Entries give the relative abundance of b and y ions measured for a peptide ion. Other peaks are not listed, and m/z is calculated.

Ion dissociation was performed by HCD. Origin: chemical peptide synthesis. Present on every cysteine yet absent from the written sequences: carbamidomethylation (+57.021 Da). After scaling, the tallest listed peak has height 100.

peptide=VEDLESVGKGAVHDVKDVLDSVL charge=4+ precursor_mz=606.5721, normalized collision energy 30
132.1019	88	y1
229.1183	100	b2
231.1703	24	y2
318.2024	2	y3
344.1452	36	b3
433.2293	1	y4
441.2297	1	b13^3
457.2293	6	b4
507.7588	1	b10^2
543.2773	1	b11^2
586.2719	6	b5
593.6355	3	b17^3
620.3326	1	y11^2
626.6583	13	b18^3
656.3530	13	y19^3
661.3409	6	b13^2
664.3530	11	b19^3
702.6953	15	b20^3
718.8544	8	b14^2
731.7060	30	b21^3
768.3887	6	b15^2
772.3723	2	b7
775.4042	3	y22^3
826.4543	5	y16^2
832.4361	4	b16^2
889.9496	9	b17^2
919.5045	3	y18^2
939.4838	18	b18^2
957.4888	3	b9
996.0258	9	b19^2
1053.5393	4	b20^2
1085.5474	3	b11
1097.0553	9	b21^2
1184.6157	3	b12

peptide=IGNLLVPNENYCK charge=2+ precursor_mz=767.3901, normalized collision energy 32
147.1128	2	y1
171.1128	5	b2
285.1557	73	b3
307.1435	9	y2
398.2398	37	b4
462.6976	3	y7^2
470.2068	7	y3
511.3239	11	b5
512.2318	1	y8^2
584.2497	10	y4
610.3923	5	b6
713.2923	5	y5
827.3352	4	y6
924.3880	100	y7
1023.4564	28	y8
1136.5405	12	y9
1249.6245	2	y10
1363.6675	1	y11
1420.6890	1	y12

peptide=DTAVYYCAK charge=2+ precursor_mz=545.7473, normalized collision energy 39
147.1128	33	y1
217.0819	43	b2
218.1499	28	y2
288.1190	25	b3
352.6573	2	y5^2
378.1806	100	y3
387.1874	4	b4
541.2439	65	y4
704.3073	71	y5
803.3756	27	y6
874.4128	16	y7

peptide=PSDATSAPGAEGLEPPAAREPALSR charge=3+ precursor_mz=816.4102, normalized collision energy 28
175.1190	2	y1
185.0921	6	b2
272.1661	1	y5^2
300.1190	16	b3
371.1561	14	b4
472.2038	9	b5
543.3250	3	y5
559.2358	4	b6
582.8278	21	y11^2
630.2729	12	b7
647.3491	1	y12^2
672.3675	1	y6
727.3257	1	b8
732.4019	7	y14^2
796.9232	4	y15^2
832.4418	2	y16^2
855.3843	1	b10
860.9525	6	y17^2
909.4789	100	y18^2
944.9974	16	y19^2
952.9529	1	b20^2
984.4269	1	b11
988.5134	24	y20^2
1039.0372	14	y21^2
1074.5558	4	y22^2
1132.0693	6	y23^2
1164.6484	2	y11
1175.5853	6	y24^2
1283.5750	1	b14

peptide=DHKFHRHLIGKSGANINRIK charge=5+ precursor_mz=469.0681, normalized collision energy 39
147.1128	66	y1
253.0931	82	b2
260.1969	24	y2
320.1633	5	b7^3
322.2161	7	y5^2
379.2376	7	y6^2
381.1881	6	b3
414.7561	6	y7^2
416.2980	12	y3
443.2669	9	y8^2
479.7414	14	b7^2
486.7829	18	y9^2
530.3409	100	y4
536.2834	22	b8^2
579.3411	13	y11^2
592.8254	9	b9^2
621.3362	10	b10^2
643.4250	31	y5
654.3817	6	y17^3
757.4679	28	y6
828.5050	6	y7
885.5265	14	y8
972.5585	13	y9

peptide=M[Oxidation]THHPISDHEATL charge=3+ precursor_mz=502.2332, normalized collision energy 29
132.1019	64	y1
233.1496	100	y2
249.0903	11	b2
262.1077	8	b4^2
304.1867	4	y3
310.6341	2	b5^2
367.1761	10	b6^2
386.1493	22	b3
468.2056	10	b8^2
491.7456	34	y9^2
523.2082	60	b4
536.7351	62	b9^2
560.2751	9	y10^2
570.2882	5	y5
601.2564	85	b10^2
628.8046	16	y11^2
636.7750	77	b11^2
685.3151	2	y6
687.2988	20	b12^2
733.3450	4	b6
772.3472	22	y7
820.3770	2	b7
885.4312	3	y8
935.4040	13	b8
982.4840	15	y9
1072.4629	2	b9
1119.5430	1	y10

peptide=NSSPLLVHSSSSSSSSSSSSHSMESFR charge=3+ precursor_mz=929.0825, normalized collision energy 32
175.1190	27	y1
202.0822	51	b2
289.1143	8	b3
409.2194	20	y3
447.2003	24	y7^2
490.7164	7	y8^2
499.2511	6	b5
534.2324	9	y9^2
538.2620	10	y4
577.7484	14	y10^2
612.3351	11	b6
664.7804	7	y12^2
669.3025	22	y5
708.2964	7	y13^2
711.4036	9	b7
751.8124	9	y14^2
756.3345	52	y6
848.4625	12	b8
882.3605	8	y17^2
893.3934	27	y7
925.8765	21	y18^2
969.3925	54	y19^2
980.4254	22	y8
1037.9220	100	y20^2
1067.4575	23	y9
1087.4562	35	y21^2
1143.9982	9	y22^2
1154.4895	20	y10
1200.5403	10	y23^2
1241.5215	26	y11
1249.0667	38	y24^2
1292.5826	8	y25^2
1328.5536	23	y12
1502.6176	9	y14
1589.6497	12	y15

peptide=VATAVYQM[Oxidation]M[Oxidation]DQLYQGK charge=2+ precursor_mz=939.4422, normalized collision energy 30
147.1128	22	y1
171.1128	38	b2
204.1343	81	y2
272.1605	90	b3
332.1928	71	y3
343.1976	100	b4
442.2660	45	b5
495.2562	78	y4
608.3402	23	y5
736.3988	28	y6
851.4258	40	y7
998.4612	28	y8
1145.4966	37	y9
1273.5552	21	y10
1436.6184	59	y11

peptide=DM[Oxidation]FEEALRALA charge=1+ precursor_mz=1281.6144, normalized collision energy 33
263.0696	10	b2
430.2773	19	y4
539.1806	13	b4
543.3613	14	y5
614.3984	100	y6
668.2232	11	b5
739.2603	14	b6
743.4410	87	y7
1008.4455	13	b8
1019.5520	18	y9
1166.5874	66	y10

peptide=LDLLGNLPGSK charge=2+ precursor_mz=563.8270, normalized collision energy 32
147.1128	1	y1
229.1183	42	b2
234.1448	3	y2
291.1663	4	y3
342.2024	40	b3
388.2191	77	y4
393.2294	2	y8^2
449.7715	2	y9^2
455.2864	2	b4
501.3031	9	y5
615.3461	7	y6
626.3508	2	b6
672.3675	100	y7
739.4349	1	b7
785.4516	47	y8
898.5356	19	y9
1013.5626	13	y10

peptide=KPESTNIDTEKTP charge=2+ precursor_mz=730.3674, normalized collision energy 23
116.0706	1	y1
217.1183	8	y2
226.1550	3	b2
345.2133	2	y3
355.1976	1	b3
493.7431	1	b9^2
543.2773	1	b5
558.2644	1	b10^2
575.3035	2	y5
622.3119	15	b11^2
657.3203	1	b6
666.3199	3	y12^2
672.8357	100	b12^2
690.3304	1	y6
770.4043	2	b7
803.4146	1	y7
885.4312	4	b8
986.4789	2	b9
1105.5371	1	y10
1115.5215	8	b10
1234.5797	1	y11
1243.6165	7	b11
1331.6326	1	y12